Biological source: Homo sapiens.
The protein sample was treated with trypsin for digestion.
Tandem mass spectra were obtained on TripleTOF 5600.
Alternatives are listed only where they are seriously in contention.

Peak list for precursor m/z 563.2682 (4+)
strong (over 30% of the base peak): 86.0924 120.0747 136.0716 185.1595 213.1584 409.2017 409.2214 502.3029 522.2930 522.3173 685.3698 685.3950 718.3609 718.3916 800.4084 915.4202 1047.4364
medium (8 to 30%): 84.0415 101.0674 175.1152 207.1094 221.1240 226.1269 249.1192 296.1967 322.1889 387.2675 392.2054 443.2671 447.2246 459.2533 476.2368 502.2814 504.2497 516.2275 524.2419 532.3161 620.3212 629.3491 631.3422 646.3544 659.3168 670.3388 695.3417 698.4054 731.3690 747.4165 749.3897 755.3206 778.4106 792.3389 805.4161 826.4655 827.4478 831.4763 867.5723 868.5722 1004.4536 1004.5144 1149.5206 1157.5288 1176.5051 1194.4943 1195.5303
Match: NTC(cam)EHIYEFPQLSEDVIR
How sure: 0.90
Monoisotopic mass: 2249.0423 Da; Precursor error: +0.6 ppm; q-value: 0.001; From protein: Protein unc-119 homolog B (UNC119B, A6NIH7); Location: 199-216; Measured neutral mass: 2249.044 Da
Peak identities: 387.2675 = y3 +VIR; 502.3029 = y4 +D; 631.3422 = y5 +E; 718.3609 = y6 +S; 755.3206 = b6; 1047.4364 = b8 +YE; 1194.4943 = b9 +F